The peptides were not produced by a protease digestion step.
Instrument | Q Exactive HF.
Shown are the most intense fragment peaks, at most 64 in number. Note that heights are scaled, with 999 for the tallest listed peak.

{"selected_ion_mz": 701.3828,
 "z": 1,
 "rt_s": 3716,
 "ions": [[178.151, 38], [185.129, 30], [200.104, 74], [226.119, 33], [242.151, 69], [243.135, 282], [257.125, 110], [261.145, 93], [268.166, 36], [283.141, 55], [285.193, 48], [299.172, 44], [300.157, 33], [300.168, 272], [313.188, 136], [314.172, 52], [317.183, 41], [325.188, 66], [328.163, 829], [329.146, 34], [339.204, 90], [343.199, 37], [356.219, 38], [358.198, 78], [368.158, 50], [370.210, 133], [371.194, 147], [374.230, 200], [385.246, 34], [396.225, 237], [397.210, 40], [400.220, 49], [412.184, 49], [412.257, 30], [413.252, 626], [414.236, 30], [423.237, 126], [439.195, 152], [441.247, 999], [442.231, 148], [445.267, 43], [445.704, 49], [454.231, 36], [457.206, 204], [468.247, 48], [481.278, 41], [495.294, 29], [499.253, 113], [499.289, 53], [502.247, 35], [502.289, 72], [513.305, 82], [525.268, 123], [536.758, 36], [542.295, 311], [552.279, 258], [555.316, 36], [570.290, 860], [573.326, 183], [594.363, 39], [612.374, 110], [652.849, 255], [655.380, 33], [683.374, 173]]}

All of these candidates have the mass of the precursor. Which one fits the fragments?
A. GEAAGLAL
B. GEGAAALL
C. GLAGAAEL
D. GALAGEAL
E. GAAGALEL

E

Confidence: 99%
Fragment assignments:
ion	m/z
b6	441.247
b7	570.290
b5	328.163
a6	413.252
a7	542.295
y2-H2O	243.135
a5	300.168
b7-H2O	552.279
y3	374.230
y6	573.326
prec-H2O	683.374
internal GALE	371.194
internal AGAL	313.188
b6-H2O	423.237
b4	257.125
y2	261.145
b3	200.104
y5	502.289
internal GAL	242.151
internal ALE	314.172
y4	445.267
y3-H2O	356.219
y6-H2O	555.316
internal AL	185.129